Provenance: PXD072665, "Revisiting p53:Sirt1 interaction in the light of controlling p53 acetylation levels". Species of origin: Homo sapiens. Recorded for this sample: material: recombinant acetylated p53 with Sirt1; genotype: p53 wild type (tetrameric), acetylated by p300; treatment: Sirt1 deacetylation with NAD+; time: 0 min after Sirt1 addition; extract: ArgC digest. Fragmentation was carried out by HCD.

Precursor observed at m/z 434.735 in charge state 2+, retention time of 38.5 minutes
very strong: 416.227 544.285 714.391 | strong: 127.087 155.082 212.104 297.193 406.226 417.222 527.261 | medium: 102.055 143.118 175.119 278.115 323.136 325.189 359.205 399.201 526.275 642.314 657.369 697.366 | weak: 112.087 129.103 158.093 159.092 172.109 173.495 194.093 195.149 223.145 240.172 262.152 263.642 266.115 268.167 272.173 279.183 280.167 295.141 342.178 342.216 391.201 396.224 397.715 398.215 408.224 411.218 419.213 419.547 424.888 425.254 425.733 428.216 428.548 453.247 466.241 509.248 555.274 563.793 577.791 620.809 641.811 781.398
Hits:
  GPGLQGPSR	99%
PTMs: none; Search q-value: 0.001; Organism: Homo sapiens; Measured neutral mass: 867.455 Da; Specificity: one end was not made by the enzyme; Stretches of unproven order: none
Fragment ions: y1 at 175.119, y2 at 262.152, y3 at 359.205, y4 at 416.227, y5 at 544.285, y6 at 657.369, y7 at 714.391, y8 2+ at 406.226, b2 at 155.082, b3 at 212.104, b4 at 325.189, b5 at 453.247, y1-NH3 at 158.093, y3-NH3 at 342.178, y4-H2O at 398.215, y4-NH3 at 399.201, y5-H2O at 526.275, y5-NH3 at 527.261, y5-H2O 2+ at 263.642, y7-NH3 at 697.366, y8-NH3 2+ at 397.715, b3-H2O at 194.093, a2 at 127.087, a4 at 297.193, a5 at 425.254, precursor-H2O 2+ at 425.733, PGL internal at 268.167, PGLQ internal at 396.224, Imm-R-NH3 at 112.087